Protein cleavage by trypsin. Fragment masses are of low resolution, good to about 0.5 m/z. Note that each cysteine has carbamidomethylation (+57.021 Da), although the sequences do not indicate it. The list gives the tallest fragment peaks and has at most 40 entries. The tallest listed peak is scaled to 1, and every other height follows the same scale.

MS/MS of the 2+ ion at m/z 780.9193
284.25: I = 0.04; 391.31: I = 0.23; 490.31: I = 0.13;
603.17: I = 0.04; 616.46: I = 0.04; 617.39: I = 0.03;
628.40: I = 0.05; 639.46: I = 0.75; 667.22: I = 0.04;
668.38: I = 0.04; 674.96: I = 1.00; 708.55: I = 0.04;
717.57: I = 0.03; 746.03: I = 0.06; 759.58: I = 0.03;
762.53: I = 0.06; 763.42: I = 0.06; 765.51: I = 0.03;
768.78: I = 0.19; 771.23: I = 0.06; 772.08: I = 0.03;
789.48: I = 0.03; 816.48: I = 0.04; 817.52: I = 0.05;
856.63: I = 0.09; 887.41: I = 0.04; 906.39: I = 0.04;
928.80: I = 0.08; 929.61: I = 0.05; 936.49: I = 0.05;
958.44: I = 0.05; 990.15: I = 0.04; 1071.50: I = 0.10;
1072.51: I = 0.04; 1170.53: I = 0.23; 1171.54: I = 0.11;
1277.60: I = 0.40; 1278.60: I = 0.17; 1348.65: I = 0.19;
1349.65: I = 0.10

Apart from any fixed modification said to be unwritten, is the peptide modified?
The answer is no.

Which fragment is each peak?
391.31 (y3), 490.31 (y4), 789.48 (y7), 936.49 (y8), 1277.60 (y11), 639.46 (y11^2), 1348.65 (y12), 674.96 (y12^2), 284.25 (b3), 887.41 (b8), 958.44 (b9), 1071.50 (b10), 1170.53 (b11), 1072.51 (b10 isotope), 1171.54 (b11 isotope), 1278.60 (y11 isotope), 1349.65 (y12 isotope)

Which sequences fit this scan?
1. IVAPDEFDAIVPFK, probability 99%

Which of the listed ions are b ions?
b3, b8, b9, b10 and b11.

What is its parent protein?
Mab-21-like nucleotidyltransferase domain-containing protein (A0A8W8HT77), residues 57 to 70 (other genes whose proteins hold it: 3).

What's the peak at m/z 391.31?
m/z 391.31 is labelled y3, which refers to the last 3 residues (PFK), charge 1+.